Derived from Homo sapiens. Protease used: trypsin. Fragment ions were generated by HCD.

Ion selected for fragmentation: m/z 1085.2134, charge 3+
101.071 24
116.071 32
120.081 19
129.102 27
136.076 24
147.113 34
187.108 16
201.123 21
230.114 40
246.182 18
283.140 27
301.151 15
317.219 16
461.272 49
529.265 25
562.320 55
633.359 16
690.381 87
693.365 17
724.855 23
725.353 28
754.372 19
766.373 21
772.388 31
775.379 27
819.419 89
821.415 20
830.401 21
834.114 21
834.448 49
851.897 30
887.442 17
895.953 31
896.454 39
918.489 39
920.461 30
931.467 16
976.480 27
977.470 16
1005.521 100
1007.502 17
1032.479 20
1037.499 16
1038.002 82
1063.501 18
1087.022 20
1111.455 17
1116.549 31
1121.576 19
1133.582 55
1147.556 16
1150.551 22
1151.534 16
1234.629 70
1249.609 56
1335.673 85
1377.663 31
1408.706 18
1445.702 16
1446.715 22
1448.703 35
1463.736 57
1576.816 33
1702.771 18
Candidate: DLTQAKN[+0.9840]GFSSVQATQLQTTQSVEGATGSAVK
Est. probability: 98%
Modified residues: deamidation on N7 | Formula: C136H225N39O53 | Theoretical neutral mass: 3252.6110 Da | From protein: Ubiquitin-associated protein 2-like (UBAP2L, Q14157) | Species: Homo sapiens | Measured neutral mass: 3252.618 Da
Labelled peaks: [(101.071, "Q immonium"), (120.081, "F immonium"), (129.102, "y1-18"), (147.113, "y1"), (187.108, "int(SV)"), (201.123, "a2"), (230.114, "int(TQ)"), (246.182, "y2"), (283.140, "int(TQA-18)"), (301.151, "int(TQA)"), (317.219, "y3"), (461.272, "y5"), (529.265, "b5"), (562.320, "y6"), (633.359, "y7"), (690.381, "y8"), (724.855, "b14^2+"), (725.353, "b14^2+ 13C"), (754.372, "b7-18"), (766.373, "b15-18^2+"), (772.388, "b7"), (775.379, "b15^2+"), (819.419, "y9"), (830.401, "b16-18^2+"), (887.442, "b17-17^2+"), (895.953, "b17^2+"), (896.454, "b17^2+ 13C"), (918.489, "y10"), (976.480, "b9"), (1005.521, "y11"), (1063.501, "b10"), (1116.549, "y12-17"), (1133.582, "y12"), (1234.629, "y13"), (1249.609, "b12"), (1335.673, "y14"), (1377.663, "b13"), (1446.715, "y15-17"), (1448.703, "b14"), (1463.736, "y15"), (1576.816, "y16")]